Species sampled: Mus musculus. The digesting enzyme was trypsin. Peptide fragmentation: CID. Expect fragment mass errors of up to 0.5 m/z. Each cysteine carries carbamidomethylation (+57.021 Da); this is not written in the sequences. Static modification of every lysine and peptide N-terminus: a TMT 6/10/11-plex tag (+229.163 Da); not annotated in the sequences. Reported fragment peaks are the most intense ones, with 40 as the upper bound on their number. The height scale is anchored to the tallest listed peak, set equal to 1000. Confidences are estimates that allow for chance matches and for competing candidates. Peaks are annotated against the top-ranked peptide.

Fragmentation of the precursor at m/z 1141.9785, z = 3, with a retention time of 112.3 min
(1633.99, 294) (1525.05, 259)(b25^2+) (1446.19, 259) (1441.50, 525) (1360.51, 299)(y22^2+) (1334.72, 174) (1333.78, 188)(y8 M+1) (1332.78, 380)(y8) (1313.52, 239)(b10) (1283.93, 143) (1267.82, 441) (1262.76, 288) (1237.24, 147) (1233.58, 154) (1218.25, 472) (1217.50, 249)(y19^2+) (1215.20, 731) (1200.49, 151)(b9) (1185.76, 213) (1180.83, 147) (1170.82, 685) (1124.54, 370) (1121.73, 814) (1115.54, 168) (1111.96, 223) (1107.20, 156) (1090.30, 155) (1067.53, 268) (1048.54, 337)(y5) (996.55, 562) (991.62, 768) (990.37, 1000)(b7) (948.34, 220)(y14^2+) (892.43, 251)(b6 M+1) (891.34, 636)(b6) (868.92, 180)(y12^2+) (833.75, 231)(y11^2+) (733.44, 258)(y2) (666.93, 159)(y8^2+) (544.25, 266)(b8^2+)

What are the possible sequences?
MCLAADVPLIESGTAGYLGQVTTIKK (prob. 0.99)

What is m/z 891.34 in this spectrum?
Ion: b6. m/z: 891.34. Corresponds to the first 6 residues (MCLAAD), charge 1+.

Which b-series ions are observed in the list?
b6, b7, b8, b9, b10 and b25.

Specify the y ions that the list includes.
y2, y5, y8, y11, y12, y14, y19 and y22.